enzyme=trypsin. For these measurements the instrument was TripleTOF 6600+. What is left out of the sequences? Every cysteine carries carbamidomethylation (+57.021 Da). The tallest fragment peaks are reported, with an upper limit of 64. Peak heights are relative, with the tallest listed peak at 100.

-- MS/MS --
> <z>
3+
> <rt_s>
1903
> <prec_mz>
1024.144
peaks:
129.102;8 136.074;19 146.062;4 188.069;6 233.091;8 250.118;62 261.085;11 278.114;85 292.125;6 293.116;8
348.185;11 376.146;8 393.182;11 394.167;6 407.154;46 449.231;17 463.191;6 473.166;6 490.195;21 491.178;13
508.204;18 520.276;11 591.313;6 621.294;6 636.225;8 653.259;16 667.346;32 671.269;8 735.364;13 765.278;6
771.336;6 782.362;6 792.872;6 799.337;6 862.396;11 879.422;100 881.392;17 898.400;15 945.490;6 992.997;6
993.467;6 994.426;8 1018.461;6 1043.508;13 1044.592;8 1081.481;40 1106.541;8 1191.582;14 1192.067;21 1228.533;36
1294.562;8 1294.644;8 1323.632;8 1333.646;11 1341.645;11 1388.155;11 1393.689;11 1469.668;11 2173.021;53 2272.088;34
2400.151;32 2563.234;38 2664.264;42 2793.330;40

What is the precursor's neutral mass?
3069.410 Da, where the mass equals 3 times (m/z − 1.00728).

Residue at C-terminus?
K, lysine.

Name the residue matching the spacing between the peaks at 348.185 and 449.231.
The gap comes to 101.046. The residue that fits is threonine (T), residue mass 101.048.

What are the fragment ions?
y3 at 348.185, y4 at 449.231, y5 at 520.276, y6 at 667.346, y7 at 782.362, y8 at 879.422, y10 at 1081.481, y11 at 1228.533, y12 at 1341.645, y13^2 at 735.364, y14^2 at 792.872, y18^2 at 992.997, y19^2 at 1043.508, y20 at 2173.021, y21 at 2272.088, y22 at 2400.151, y23 at 2563.234, y24 at 2664.264, y25 at 2793.330, b2 at 278.114, b3 at 407.154, b4 at 508.204, b5 at 671.269, b6 at 799.337, b7 at 898.400, y1-H2O at 129.102, y8-NH3 at 862.396, y12-H2O at 1323.632, y22-H2O^2 at 1191.582, y22-NH3^2 at 1192.067, y25-H2O^2 at 1388.155, b2-NH3 at 261.085, b4-H2O at 490.195, b4-NH3 at 491.178, b5-H2O at 653.259, b13-NH3 at 1469.668, a2 at 250.118, a6 at 771.336, precursor-NH3^3 at 1018.461, int. YE at 293.116, Y immonium at 136.074

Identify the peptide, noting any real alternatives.
NYETYQVSTTGEIDKLFSDPDFATNSK
Probability: 0.99

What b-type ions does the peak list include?
b2, b3, b4, b5, b6 and b7.

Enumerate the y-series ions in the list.
y3, y4, y5, y6, y7, y8, y10, y11, y12, y13, y14, y18, y19, y20, y21, y22, y23, y24 and y25.

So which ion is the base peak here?
At m/z 879.422 the ion is y8, which denotes the last 8 residues (PDFATNSK), charge 1+.